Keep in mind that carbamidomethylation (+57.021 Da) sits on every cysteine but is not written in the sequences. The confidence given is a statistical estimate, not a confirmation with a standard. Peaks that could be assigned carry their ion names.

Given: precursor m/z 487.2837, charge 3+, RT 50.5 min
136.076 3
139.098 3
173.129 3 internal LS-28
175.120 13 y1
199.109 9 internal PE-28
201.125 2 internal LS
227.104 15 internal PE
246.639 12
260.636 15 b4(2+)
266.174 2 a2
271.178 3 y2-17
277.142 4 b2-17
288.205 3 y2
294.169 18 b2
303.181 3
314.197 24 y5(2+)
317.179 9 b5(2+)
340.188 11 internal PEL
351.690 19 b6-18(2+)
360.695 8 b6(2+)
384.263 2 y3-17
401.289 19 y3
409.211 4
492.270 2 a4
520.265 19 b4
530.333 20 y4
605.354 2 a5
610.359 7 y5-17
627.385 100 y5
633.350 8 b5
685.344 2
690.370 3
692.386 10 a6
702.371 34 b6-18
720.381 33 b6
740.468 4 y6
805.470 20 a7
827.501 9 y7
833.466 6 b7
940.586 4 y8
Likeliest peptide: RHPELSIPELLR, probability 99%
Formula: C65H110N20O18
Calculated monoisotopic mass: 1458.8307 Da
Precursor mass error: -1.0 ppm
Share of listed intensity explained: 94%
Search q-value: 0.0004
From protein: Afamin isoform X1 (AFM, A0A6J2DHZ3)
Organism: Zalophus californianus
Observed mass: 1458.829 Da
Order not fixed by the main ion series: R1-H2, P3-E4

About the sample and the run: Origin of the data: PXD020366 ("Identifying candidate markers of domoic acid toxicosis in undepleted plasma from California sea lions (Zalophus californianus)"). Sample source (organism): Zalophus californianus. Recorded for this sample: material: plasma, undepleted. Digested with trypsin. MS used: Orbitrap Fusion Lumos.